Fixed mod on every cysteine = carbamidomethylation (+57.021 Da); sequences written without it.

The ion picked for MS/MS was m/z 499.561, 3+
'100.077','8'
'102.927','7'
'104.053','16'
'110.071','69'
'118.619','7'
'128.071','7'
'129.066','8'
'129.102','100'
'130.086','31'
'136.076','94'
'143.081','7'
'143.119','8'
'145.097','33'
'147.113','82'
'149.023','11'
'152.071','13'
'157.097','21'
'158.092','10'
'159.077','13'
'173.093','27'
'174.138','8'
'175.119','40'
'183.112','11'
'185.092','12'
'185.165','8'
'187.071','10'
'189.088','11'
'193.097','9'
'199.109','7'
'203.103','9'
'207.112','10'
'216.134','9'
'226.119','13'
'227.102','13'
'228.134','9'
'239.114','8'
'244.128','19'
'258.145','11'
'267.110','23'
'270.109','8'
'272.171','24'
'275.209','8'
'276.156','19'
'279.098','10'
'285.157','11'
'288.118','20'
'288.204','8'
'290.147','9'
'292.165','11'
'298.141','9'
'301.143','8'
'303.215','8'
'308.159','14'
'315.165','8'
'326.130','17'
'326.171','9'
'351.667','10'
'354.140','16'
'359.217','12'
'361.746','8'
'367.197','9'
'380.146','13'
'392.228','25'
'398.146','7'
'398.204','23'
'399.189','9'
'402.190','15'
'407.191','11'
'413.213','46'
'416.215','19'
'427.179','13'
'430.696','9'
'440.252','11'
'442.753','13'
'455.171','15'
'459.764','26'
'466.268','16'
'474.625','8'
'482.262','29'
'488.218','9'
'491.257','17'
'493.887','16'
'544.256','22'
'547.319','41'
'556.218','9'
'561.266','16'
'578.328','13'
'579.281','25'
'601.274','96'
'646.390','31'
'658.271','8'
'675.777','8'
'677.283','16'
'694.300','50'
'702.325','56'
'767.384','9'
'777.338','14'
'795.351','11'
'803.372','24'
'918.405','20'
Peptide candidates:
  KDATYDTTGMHEK (near certain, 99%)
Chemical formula: C62H97N17O24S; Protein match: Uncharacterized protein (AXG93_4625s1090, A0A176VU92); Position in protein: 35-47; Protein's organism: Marchantia polymorpha; Measured neutral mass: 1495.661 Da; Residues the ladder does not order: K1-D2
Interpreted peaks: y1+ at 147.11 | y2+ at 276.16 | y3+ at 413.21 | y3++ at 207.11 | y4+ at 544.26 | y5+ at 601.27 | y5++ at 301.14 | y6+ at 702.33 | y6++ at 351.67 | y7+ at 803.37 | y7++ at 402.19 | y8+ at 918.41 | b2+ at 244.13 | b3+ at 315.17 | b4+ at 416.22 | b5+ at 579.28 | b5++ at 290.15 | b6+ at 694.30 | b7+ at 795.35 | b12++ at 675.78 | y1-H2O+ at 129.10 | y1-NH3+ at 130.09 | y2-H2O+ at 258.15 | b2-H2O+ at 226.12 | b2-NH3+ at 227.10 | b3-NH3+ at 298.14 | b4-H2O+ at 398.20 | b4-NH3+ at 399.19 | b5-H2O+ at 561.27 | b6-NH3+ at 677.28 | b7-H2O+ at 777.34 | a2+ at 216.13 | precursor-NH3+++ at 493.89 | int AT-CO at 145.10 | int TG at 159.08 | int AT at 173.09 | int TT-H2O at 185.09 | int DA at 187.07 | int TT at 203.10 | int HE-CO at 239.11 | int HE at 267.11 | int DAT-H2O at 270.11 | int YD at 279.10 | int DAT at 288.12 | int GMH at 326.13 | int TYD at 380.15 | int TGMH at 427.18 | int GMHE at 455.17 | immonium M at 104.05 | immonium H at 110.07 | immonium Y at 136.08

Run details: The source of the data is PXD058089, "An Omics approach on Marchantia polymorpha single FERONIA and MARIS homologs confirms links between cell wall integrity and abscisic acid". In terms of species, the sample is from Marchantia polymorpha. Sample conditions: run type: fraction series; material: thallus with rhizoids; pooled conditions: Tak-1, Tak-2, Mpfer-1, Mpmri-1; extract: strong cation exchange fractionation; fraction: SCX fraction 7. Digestion of the proteins employed trypsin. Spectra were recorded on Q Exactive Plus using HCD fragmentation.